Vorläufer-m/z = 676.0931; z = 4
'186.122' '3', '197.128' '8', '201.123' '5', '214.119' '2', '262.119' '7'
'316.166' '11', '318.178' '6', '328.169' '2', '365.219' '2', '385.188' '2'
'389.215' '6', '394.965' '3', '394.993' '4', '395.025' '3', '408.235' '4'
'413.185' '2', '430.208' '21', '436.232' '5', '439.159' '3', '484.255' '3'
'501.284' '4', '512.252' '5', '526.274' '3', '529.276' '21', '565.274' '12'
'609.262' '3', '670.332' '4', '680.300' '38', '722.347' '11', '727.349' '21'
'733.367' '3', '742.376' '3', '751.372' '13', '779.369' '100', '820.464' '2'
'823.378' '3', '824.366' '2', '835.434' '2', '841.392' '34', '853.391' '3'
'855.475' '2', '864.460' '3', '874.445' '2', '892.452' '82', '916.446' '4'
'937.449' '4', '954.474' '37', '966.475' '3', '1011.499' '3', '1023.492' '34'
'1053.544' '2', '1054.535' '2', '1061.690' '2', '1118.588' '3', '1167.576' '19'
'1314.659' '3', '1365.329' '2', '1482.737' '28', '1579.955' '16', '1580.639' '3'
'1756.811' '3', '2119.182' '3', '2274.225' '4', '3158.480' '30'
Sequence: (+57.02)-LAGHEDVIMPVPAFNVINGGSHAGNK
Assignment confidence: favoured, 70%
Annotated peaks: 186.12 (NV-CO internal), 197.13 (PV internal), 214.12 (NV internal), 262.12 (FN internal), 316.17 (PAF internal), 318.18 (y3), 328.17 (MPV internal), 365.22 (PVPA internal), 389.22 (y4), 408.24 (a4), 430.21 (PAFN internal), 436.23 (b4), 439.16 (GHED internal), 512.25 (b9^2+), 526.27 (y5), 529.28 (PAFNV internal), 565.27 (b5), 670.33 (y7), 680.30 (b6), 727.35 (y8), 733.37 (y15-NH3^2+), 751.37 (a7), 779.37 (b7), 823.38 (y9-H2O), 824.37 (y9-NH3), 841.39 (y9), 864.46 (a8), 874.45 (b16^2+), 892.45 (b8), 937.45 (y10-NH3), 954.47 (y10), 1023.49 (b9), 1053.54 (y11), 1167.58 (y12), 1314.66 (y13), 1482.74 (y15)

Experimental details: The origin of the sample is Schistosoma mansoni. Conditions of this sample: material: esophageal fragment; time: adult, 45 days after mouse infection. The enzyme used for digestion was trypsin.